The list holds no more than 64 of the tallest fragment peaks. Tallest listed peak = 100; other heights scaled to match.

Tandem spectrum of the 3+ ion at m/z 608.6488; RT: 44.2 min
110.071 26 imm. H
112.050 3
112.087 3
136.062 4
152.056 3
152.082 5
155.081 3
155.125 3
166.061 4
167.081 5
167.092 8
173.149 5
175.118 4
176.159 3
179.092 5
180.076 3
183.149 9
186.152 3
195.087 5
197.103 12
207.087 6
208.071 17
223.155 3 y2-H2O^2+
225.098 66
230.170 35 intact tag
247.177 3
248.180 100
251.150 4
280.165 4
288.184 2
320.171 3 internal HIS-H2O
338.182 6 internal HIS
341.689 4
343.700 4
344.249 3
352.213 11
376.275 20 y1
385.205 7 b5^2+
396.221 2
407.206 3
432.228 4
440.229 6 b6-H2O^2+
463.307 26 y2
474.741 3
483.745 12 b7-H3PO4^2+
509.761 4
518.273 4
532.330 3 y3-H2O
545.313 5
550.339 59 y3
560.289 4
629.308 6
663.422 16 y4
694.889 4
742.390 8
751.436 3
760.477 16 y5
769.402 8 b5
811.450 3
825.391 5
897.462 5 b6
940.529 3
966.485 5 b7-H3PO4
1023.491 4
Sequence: (tmt)-SHISDQS(ph)PLSSK(tmt)
How sure: 99%
Not ruled out: nothing close
Modifications: a TMT 6/10/11-plex tag on the N-terminus, phosphorylation on S7 and a TMT 6/10/11-plex tag on K12 | Chemical formula: C69[13C]8H129N18[15N]2O28P | Bond coverage: 7 of 11 | Order not fixed by the main ion series: S1-D5

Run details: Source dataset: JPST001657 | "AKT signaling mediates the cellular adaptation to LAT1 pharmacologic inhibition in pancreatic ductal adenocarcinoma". Species: Homo sapiens. Protein cleavage by trypsin. Mass spectrometer used: Q Exactive.